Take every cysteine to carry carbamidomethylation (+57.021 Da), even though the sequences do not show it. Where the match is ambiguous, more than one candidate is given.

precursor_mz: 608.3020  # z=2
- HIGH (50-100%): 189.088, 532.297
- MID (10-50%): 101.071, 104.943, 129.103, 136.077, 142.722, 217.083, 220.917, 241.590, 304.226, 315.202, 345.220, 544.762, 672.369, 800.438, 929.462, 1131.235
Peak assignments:
y3 +PAK: 315.202
y6 +TQQ: 672.369
y7 +Q: 800.438
b2 +SE: 217.083
y1-H2O: 129.103
a2: 189.088
imm Q: 101.071
Proposed peptide: SEQAQTQQPAK
Estimated confidence: high, 90%
Other candidates: none
Modifications: none
Elemental formula: C49H82N16O20
Theoretical neutral mass: 1214.5891 Da
Precursor error: +0.3 ppm
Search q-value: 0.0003
From protein: MICOS complex subunit MIC10 (MIC10, Q96VH5)
Residues: 2-12
Neutral mass: 1214.589 Da

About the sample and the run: Organisms in this study: Chlamydomonas reinhardtii and Saccharomyces cerevisiae. Proteins were cut into peptides with trypsin. The instrument used was Q Exactive HF. Fragments with a clear isotope pattern were recalculated as singly charged ions.